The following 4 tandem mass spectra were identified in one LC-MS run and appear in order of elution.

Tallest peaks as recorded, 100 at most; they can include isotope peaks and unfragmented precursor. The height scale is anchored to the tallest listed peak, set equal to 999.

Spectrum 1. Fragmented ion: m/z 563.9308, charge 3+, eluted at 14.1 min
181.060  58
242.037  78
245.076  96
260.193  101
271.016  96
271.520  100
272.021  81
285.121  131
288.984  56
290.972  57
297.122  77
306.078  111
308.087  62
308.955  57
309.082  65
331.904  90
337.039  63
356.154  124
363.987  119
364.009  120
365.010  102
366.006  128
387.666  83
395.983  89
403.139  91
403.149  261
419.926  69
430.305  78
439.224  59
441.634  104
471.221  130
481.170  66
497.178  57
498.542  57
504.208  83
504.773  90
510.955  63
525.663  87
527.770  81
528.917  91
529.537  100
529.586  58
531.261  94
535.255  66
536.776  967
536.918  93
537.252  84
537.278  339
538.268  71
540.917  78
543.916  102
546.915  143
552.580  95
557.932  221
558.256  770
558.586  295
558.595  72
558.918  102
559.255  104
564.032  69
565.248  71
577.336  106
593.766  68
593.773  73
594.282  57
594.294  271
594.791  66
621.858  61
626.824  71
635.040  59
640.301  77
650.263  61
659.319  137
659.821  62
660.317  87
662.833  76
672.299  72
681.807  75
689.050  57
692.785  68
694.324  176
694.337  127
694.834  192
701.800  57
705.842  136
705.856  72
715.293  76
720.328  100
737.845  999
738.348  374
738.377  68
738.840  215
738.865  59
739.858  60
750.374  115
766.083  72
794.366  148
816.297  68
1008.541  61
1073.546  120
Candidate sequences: {"SQSAEDPSSSHM[Oxidation]GIKI": "secure, 99%"}
Explained intensity: 46%
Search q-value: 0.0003
Protein: Seminal vesicle secretory protein 5 (Svs5, P30933)
Annotation:
260.193  y2
285.121  b3-18
356.154  b4-18
430.305  y4
504.773  y10-64^2+
527.770  y10-18^2+
536.776  y10^2+
537.278  y10^2+ 13C
557.932  parent-18^3+
558.256  parent-17^3+
558.586  parent-17^3+ 13C
558.595  parent-17^3+ 13C
558.918  parent-17^3+ 13C2
559.255  parent-17^3+ 13C3
577.336  y5
594.294  y11^2+
594.791  y11^2+ 13C
694.324  y13^2+
705.842  y14-64^2+
715.293  b7
737.845  y14^2+
738.348  y14^2+ 13C
1008.541  y10-64

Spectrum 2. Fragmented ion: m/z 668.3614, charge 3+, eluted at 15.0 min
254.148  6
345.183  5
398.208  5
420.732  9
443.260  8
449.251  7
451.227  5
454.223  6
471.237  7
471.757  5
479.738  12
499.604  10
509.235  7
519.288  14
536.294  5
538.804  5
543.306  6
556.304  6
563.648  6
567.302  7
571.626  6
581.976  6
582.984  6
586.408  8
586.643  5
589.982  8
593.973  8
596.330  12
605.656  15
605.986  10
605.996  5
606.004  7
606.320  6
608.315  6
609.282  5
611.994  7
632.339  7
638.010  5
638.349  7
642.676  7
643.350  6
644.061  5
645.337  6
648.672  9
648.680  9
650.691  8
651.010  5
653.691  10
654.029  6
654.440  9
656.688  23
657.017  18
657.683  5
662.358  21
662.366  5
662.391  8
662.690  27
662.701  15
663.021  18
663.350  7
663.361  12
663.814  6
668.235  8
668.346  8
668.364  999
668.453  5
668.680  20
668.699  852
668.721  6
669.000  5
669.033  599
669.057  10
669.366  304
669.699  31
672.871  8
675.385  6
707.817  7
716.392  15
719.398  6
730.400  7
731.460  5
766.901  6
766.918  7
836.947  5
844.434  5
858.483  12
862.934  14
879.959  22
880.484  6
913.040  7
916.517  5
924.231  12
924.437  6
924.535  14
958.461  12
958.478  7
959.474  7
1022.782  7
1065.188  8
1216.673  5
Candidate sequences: {"QVSRTSGGAGGLGSLRSSRLG": "probable, 90%"}
Explained intensity: 83%
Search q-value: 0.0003
Protein: Desmin (Des, P31001)
Annotation:
451.227  b10^2+
479.738  b11^2+
519.288  y5
543.306  y11-17^2+
563.648  y18^3+
608.315  b14^2+
662.358  parent-18^3+
662.690  parent-18^3+ 13C
662.701  parent-17^3+
663.021  parent-18^3+ 13C2
663.350  parent-18^3+ 13C3
663.361  parent-18^3+ 13C3
668.364  parent^3+
668.699  parent^3+ 13C
669.033  parent^3+ 13C2
669.366  parent^3+ 13C3
672.871  y15^2+
675.385  y6
716.392  y16^2+
766.918  y17^2+
844.434  b9
858.483  y8-17
879.959  y19-17^2+
958.478  b11
959.474  b11 13C

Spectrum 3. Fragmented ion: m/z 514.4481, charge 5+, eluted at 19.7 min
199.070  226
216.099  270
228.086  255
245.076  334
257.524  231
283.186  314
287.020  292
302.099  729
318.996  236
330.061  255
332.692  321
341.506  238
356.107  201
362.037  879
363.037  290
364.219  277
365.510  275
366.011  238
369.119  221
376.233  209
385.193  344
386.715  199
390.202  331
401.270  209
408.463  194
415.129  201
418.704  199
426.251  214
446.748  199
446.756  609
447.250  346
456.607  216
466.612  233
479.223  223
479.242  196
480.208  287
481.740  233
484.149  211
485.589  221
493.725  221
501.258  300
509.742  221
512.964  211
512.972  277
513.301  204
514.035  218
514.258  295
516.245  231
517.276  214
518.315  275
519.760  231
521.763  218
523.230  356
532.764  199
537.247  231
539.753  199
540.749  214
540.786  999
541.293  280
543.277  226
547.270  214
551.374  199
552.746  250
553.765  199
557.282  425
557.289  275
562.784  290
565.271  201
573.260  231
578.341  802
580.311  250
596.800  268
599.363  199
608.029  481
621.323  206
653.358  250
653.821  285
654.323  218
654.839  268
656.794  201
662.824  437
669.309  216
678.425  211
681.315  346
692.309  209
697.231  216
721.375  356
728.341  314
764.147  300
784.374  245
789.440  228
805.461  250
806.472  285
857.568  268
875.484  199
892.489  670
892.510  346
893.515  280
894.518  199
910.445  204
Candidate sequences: {"SQQTQHKGFAMDEGMSQVRKQF": "probable, 90%"}
Explained intensity: 27%
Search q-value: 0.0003
Annotation:
199.070  b2-17
216.099  b2
302.099  int DEG
446.756  y7^2+
521.763  b9^2+
540.786  y9^2+
541.293  y9^2+ 13C
557.282  b10^2+
573.260  b5
578.341  y4
596.800  y10-17^2+
653.821  y11-18^2+
654.323  y11-18^2+ 13C
662.824  y11^2+
692.309  b6-18
728.341  y12^2+
805.461  y6
875.484  y7-17
892.510  y7
893.515  y7 13C
894.518  y7 13C2

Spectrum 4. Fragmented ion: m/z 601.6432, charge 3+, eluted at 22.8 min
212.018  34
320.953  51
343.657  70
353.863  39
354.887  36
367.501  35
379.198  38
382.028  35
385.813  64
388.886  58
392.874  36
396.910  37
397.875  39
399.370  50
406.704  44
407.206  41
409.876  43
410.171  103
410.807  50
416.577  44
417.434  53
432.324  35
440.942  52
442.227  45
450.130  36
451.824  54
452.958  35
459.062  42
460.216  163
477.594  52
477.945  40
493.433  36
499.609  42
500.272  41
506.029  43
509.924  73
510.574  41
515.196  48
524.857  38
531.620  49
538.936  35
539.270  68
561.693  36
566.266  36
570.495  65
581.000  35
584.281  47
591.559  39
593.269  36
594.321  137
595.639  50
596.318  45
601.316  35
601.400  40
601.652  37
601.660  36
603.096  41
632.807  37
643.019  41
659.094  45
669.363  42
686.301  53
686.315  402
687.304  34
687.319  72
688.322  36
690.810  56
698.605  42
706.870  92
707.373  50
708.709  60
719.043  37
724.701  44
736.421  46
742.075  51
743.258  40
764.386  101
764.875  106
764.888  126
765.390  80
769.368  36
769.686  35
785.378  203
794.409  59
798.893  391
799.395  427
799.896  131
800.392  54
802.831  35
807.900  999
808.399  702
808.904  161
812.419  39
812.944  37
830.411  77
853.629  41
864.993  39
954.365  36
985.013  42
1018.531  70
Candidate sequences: {"RSSEPEVFVRPQDSIG": "secure, 99%"}
Explained intensity: 56%
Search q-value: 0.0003
Protein: Seminal vesicle secretory protein 4 (Svs4, P18419)
Annotation:
343.657  b6^2+
460.216  b4
594.321  b10^2+
595.639  parent-18^3+
686.315  b6
687.319  b6 13C
688.322  b6 13C2
706.870  b12^2+
707.373  b12^2+ 13C
764.386  b13^2+
764.888  b13^2+ 13C
765.390  b13^2+ 13C2
785.378  b7
798.893  b14-18^2+
799.395  b14-17^2+
799.896  b14-17^2+ 13C
800.392  b14-17^2+ 13C2
807.900  b14^2+
808.399  b14^2+ 13C
808.904  b14^2+ 13C2
1018.531  y9

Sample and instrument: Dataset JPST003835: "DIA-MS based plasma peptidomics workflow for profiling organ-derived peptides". The analysed material came from Mus musculus. Sample details: material: muscle; extract: endogenous peptide extract. No digest: the peptides were measured without adding a protease. The instrument was timsTOF HT.